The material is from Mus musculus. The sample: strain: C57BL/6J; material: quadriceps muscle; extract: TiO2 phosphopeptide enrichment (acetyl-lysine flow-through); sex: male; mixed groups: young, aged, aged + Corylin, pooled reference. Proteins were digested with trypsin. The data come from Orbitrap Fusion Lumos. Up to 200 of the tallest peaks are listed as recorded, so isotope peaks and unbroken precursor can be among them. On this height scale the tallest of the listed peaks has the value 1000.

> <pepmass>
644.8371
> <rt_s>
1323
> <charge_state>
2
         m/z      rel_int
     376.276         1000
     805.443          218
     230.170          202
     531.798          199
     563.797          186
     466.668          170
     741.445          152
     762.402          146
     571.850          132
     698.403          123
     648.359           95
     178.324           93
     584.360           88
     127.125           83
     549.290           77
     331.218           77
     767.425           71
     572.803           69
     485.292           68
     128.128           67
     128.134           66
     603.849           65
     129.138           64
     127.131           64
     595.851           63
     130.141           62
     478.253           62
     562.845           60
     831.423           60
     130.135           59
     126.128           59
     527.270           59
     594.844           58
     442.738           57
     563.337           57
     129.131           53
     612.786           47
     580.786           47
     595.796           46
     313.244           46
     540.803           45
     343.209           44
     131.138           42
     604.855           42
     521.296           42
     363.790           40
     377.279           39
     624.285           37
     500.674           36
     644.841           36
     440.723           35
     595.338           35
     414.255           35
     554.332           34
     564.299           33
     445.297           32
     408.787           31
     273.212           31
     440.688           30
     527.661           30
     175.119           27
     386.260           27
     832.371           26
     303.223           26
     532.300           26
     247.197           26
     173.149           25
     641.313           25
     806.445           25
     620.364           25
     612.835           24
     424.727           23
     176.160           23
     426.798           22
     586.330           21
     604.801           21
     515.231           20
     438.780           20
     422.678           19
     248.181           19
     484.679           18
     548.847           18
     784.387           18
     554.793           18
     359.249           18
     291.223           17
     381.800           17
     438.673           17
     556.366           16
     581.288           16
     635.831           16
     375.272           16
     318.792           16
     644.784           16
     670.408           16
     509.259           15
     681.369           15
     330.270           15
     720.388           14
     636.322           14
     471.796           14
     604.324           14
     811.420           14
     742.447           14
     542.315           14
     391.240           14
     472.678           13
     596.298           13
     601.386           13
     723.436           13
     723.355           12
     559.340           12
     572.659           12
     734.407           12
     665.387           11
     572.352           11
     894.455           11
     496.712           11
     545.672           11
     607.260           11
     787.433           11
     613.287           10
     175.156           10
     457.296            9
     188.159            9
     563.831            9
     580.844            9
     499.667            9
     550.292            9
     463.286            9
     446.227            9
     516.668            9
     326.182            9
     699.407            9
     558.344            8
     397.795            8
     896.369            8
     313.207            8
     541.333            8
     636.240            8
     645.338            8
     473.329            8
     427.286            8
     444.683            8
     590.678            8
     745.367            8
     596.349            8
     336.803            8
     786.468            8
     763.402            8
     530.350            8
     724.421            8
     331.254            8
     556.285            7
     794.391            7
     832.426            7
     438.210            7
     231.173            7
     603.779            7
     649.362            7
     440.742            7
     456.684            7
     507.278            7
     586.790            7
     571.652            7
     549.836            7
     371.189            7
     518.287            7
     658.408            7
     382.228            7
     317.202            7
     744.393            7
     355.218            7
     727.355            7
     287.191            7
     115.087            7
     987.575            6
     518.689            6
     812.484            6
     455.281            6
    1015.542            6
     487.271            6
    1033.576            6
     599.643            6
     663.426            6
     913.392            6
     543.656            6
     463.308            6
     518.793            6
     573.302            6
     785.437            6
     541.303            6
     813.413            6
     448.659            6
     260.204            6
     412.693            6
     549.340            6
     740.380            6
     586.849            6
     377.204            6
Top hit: [+229.1629]-TM[+15.9949]AVNC[+47.9847]K[+229.1629]
ID confidence: fairly confident
Modified residues: a TMT 6/10/11-plex tag on the N-terminus, oxidation on M2, trioxidation on C6 and a TMT 6/10/11-plex tag on K7 | Molecular formula: C46[13C]8H95N11[15N]2O18S2 | Calculated mass: 1287.6569 Da | Bonds covered: 6 of 6 | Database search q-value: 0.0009 | Protein match: Titin (Ttn, A2ASS6) | Residues: 27661-27667 | Protein's organism: Mus musculus | Neutral mass: 1287.660 Da | Order not shown by the fragments: none
Explained peaks: reporter at 126.128, reporter at 127.125, reporter at 127.131, reporter at 128.128, reporter at 128.134, reporter at 129.131, reporter at 129.138, reporter at 130.135, reporter at 130.141, reporter at 131.138, tag ion at 230.170, tag ion 13C at 231.173, a_1 at 303.223, b_1 at 331.218, y_1-NH3 at 359.249, y_1 at 376.276, y_1 13C at 377.279, b_2-CH4SO at 414.255, b_2 at 478.253, b_3-CH4SO at 485.292, y_2-H2O at 509.259, a_3 at 521.296, y_2 at 527.270, b_3 at 549.290, b_3 13C at 550.292, b_4-CH4SO at 584.360, p-CH4SO++ at 612.835, a_4 at 620.364, y_3-NH3 at 624.285, p-H2O++ at 635.831, p-NH3++ at 636.322, y_3 at 641.313, b_4 at 648.359, b_4 13C at 649.362, b_5-CH4SO at 698.403, b_5-CH4SO 13C at 699.407, y_4-NH3 at 723.355, a_5 at 734.407, y_4 at 740.380, b_5-H2O at 744.393, b_5 at 762.402, b_5 13C at 763.402, y_5-NH3 at 794.391, y_5 at 811.420, y_6-CH4SO at 894.455, b_6-NH3 at 896.369, b_6 at 913.392